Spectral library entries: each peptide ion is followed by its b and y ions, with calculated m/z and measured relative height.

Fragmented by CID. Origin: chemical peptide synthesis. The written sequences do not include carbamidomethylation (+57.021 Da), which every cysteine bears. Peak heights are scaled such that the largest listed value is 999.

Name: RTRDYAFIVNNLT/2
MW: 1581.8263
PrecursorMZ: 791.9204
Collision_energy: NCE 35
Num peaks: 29
233.150 4 y2
258.156 23 b2
347.193 8 y3
382.196 46 b6(2+)
414.257 80 b3
455.730 49 b7(2+)
461.235 27 y4
512.272 195 b8(2+)
529.284 422 b4
560.304 20 y5
561.806 139 b9(2+)
618.828 186 b10(2+)
663.346 12 y11(2+)
673.388 41 y6
675.849 999 b11(2+)
692.347 52 b5
732.391 785 b12(2+)
820.456 16 y7
891.493 20 y8
910.453 39 b7
1023.537 38 b8
1054.557 169 y9
1122.605 32 b9
1169.584 2 y10
1236.648 11 b10
1325.685 23 y11
1350.691 8 b11
1426.733 38 y12
1463.775 2 b12

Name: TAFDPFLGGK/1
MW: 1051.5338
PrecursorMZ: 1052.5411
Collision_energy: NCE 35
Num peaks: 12
374.240 57 y4
435.187 6 b4
521.308 18 y5
532.240 2 b5
618.361 999 y6
679.309 28 b6
733.388 43 y7
792.393 157 b7
849.414 78 b8
880.456 59 y8
906.436 55 b9
951.493 4 y9

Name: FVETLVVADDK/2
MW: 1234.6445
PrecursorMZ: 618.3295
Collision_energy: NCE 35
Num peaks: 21
247.144 224 b2
262.140 73 y2
274.140 2 y5(2+)
376.187 93 b3
377.167 398 y3
380.216 11 y7(2+)
448.204 302 y4
477.234 91 b4
495.261 28 y9(2+)
547.272 385 y5
590.318 337 b5
646.341 757 y6
689.387 211 b6
759.425 172 y7
788.455 190 b7
859.492 165 b8
860.472 403 y8
974.519 51 b9
989.515 999 y9
1088.583 30 y10
1089.546 40 b10

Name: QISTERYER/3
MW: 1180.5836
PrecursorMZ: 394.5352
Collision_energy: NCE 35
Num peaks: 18
175.119 112 y1
234.116 2 y3(2+)
242.150 28 b2
304.162 16 y2
312.167 142 y4(2+)
358.190 37 b6(2+)
376.688 999 y5(2+)
427.212 223 y6(2+)
430.230 87 b4
467.225 33 y3
470.728 546 y7(2+)
504.243 58 b8(2+)
527.270 50 y8(2+)
559.272 2 b5
623.326 3 y4
715.373 1 b6
752.369 1 y5
878.437 1 b7

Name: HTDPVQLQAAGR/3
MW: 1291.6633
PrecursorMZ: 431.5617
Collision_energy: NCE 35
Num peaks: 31
152.092 3 y3(2+)
175.119 37 y1
226.100 24 b4(2+)
232.140 212 y2
239.114 7 b2
251.640 77 y5(2+)
275.635 411 b5(2+)
303.178 503 y3
308.182 317 y6(2+)
339.664 703 b6(2+)
354.141 49 b3
372.212 533 y7(2+)
374.215 756 y4
396.206 733 b7(2+)
421.746 16 y8(2+)
451.194 264 b4
460.235 388 b8(2+)
470.272 24 y9(2+)
495.754 999 b9(2+)
502.273 630 y5
531.272 442 b10(2+)
550.262 546 b5
559.783 65 b11(2+)
578.309 17 y11(2+)
615.357 544 y6
678.321 703 b6
743.416 161 y7
791.405 69 b7
919.463 5 b8
990.500 1 b9
1061.537 1 b10

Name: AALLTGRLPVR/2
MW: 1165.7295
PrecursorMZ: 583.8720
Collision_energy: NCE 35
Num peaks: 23
175.119 220 y1
256.166 292 b3
274.187 17 y2
342.214 11 b7(2+)
349.227 28 y6(2+)
369.250 52 b4
371.240 240 y3
399.751 41 y7(2+)
456.293 145 y8(2+)
470.297 74 b5
484.324 279 y4
512.835 156 y9(2+)
527.319 103 b6
548.353 74 y10(2+)
640.425 28 y5
683.420 262 b7
697.447 67 y6
796.504 223 b8
798.494 113 y7
893.557 30 b9
911.578 58 y8
992.625 999 b10
1024.663 8 y9

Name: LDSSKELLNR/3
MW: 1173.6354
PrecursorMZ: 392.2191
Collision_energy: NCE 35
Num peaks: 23
145.085 1 y2(2+)
175.119 6 y1
229.118 144 b2
258.169 13 y4(2+)
266.142 2 b5(2+)
289.162 44 y2
316.150 8 b3
322.690 3 y5(2+)
330.664 8 b6(2+)
387.206 3 b7(2+)
402.246 59 y3
403.182 13 b4
430.253 30 y7(2+)
443.748 8 b8(2+)
473.769 999 y8(2+)
515.330 22 y4
531.277 365 b5
531.283 365 y9(2+)
644.373 12 y5
660.320 9 b6
772.468 2 y6
773.404 8 b7
859.500 1 y7

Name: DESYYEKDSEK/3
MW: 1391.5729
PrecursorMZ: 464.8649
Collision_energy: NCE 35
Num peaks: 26
147.113 8 y1
182.097 5 y3(2+)
239.611 1 y4(2+)
245.077 111 b2
276.155 2 y2
303.658 11 y5(2+)
332.109 8 b3
363.187 10 y3
368.180 12 y6(2+)
449.711 42 y7(2+)
458.190 1 b7(2+)
478.214 10 y4
495.172 11 b4
531.243 95 y8(2+)
574.759 999 y9(2+)
606.309 6 y5
623.741 22 b10(2+)
639.280 10 y10(2+)
658.235 6 b5
735.352 2 y6
787.278 2 b6
898.415 2 y7
915.373 1 b7
1030.400 1 b8
1061.479 1 y8
1117.432 1 b9

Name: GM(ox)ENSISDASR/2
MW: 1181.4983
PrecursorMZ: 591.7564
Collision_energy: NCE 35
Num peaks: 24
175.119 26 y1
205.064 95 b2
262.151 126 y2
268.127 8 y5(2+)
333.188 131 y3
334.107 107 b3
368.185 4 y7(2+)
425.207 9 y8(2+)
448.150 257 b4
448.215 257 y4
489.728 21 y9(2+)
535.182 999 b5
535.247 999 y5
563.246 511 y10(2+)
648.266 485 b6
648.331 485 y6
735.298 302 b7
735.363 302 y7
849.406 228 y8
850.325 225 b8
921.362 61 b9
978.449 364 y9
1008.394 46 b10
1125.484 2 y10

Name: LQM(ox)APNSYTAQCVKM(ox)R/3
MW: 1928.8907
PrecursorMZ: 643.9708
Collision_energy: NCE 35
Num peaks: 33
242.150 68 b2
275.163 1 y4(2+)
322.154 4 y2
355.178 2 y5(2+)
389.185 28 b3
419.207 2 y6(2+)
450.249 3 y3
454.726 2 y7(2+)
460.222 30 b4
505.250 7 y8(2+)
549.318 3 y4
557.275 6 b5
586.781 9 y9(2+)
630.297 8 y10(2+)
671.318 2 b6
687.319 10 y11(2+)
709.348 4 y5
735.845 324 y12(2+)
771.364 280 y13(2+)
837.407 6 y6
844.881 999 y14(2+)
878.397 3 b15(2+)
908.444 8 y7
908.911 8 y15(2+)
921.413 2 b8
1009.492 4 y8
1022.461 1 b9
1172.555 2 y9
1221.557 1 b11
1373.630 1 y11
1381.588 1 b12
1470.683 1 y12
1480.656 1 b13

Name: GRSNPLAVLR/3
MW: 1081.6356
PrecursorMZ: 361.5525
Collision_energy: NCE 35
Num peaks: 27
144.605 1 y2(2+)
151.085 1 b3(2+)
175.119 50 y1
194.139 6 y3(2+)
214.130 4 b2
229.658 27 y4(2+)
256.632 122 b5(2+)
286.200 4 y5(2+)
288.203 65 y2
301.162 6 b3
313.174 602 b6(2+)
334.726 77 y6(2+)
348.693 313 b7(2+)
387.271 239 y3
391.748 4 y7(2+)
398.227 83 b8(2+)
415.205 52 b4
435.264 18 y8(2+)
454.769 23 b9(2+)
458.309 999 y4
512.258 6 b5
513.314 2 y9(2+)
571.393 8 y5
625.342 19 b6
696.379 14 b7
782.488 1 y7
795.447 1 b8

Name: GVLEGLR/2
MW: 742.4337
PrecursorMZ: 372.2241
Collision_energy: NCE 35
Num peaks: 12
157.097 296 b2
175.119 37 y1
270.181 231 b3
288.203 26 y2
294.179 754 y5(2+)
343.713 9 y6(2+)
345.224 345 y3
399.224 186 b4
456.245 16 b5
474.267 464 y4
569.329 39 b6
587.351 999 y5

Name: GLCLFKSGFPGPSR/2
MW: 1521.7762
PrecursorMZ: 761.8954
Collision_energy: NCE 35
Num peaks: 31
262.151 3 y2
331.143 207 b3
359.188 34 y7(2+)
359.204 34 y3
416.225 74 y4
432.226 5 b8(2+)
444.228 92 b4
466.751 22 y9(2+)
513.278 803 y5
540.285 43 y10(2+)
554.286 1 b10(2+)
591.296 204 b5
596.827 62 y11(2+)
631.324 9 b12(2+)
660.346 139 y6
676.843 364 y12(2+)
717.368 435 y7
719.391 40 b6
733.385 56 y13(2+)
804.400 999 y8
806.423 195 b7
863.444 57 b8
932.495 577 y9
1010.513 378 b9
1079.563 439 y10
1107.566 28 b10
1164.587 19 b11
1192.647 123 y11
1261.640 3 b12
1348.672 26 b13
1352.678 20 y12

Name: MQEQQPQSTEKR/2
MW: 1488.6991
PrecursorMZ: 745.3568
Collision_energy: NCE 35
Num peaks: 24
260.106 62 b2
303.214 97 y2
389.149 77 b3
423.227 16 y7(2+)
432.257 26 y3
487.257 4 y8(2+)
517.208 65 b4
533.304 49 y4
551.286 30 y9(2+)
615.807 106 y10(2+)
620.336 98 y5
645.266 115 b5
679.837 38 y11(2+)
748.395 2 y6
845.448 999 y7
870.377 18 b7
957.409 34 b8
973.506 166 y8
1058.457 11 b9
1101.565 107 y9
1187.500 47 b10
1230.607 104 y10
1315.595 15 b11
1358.666 3 y11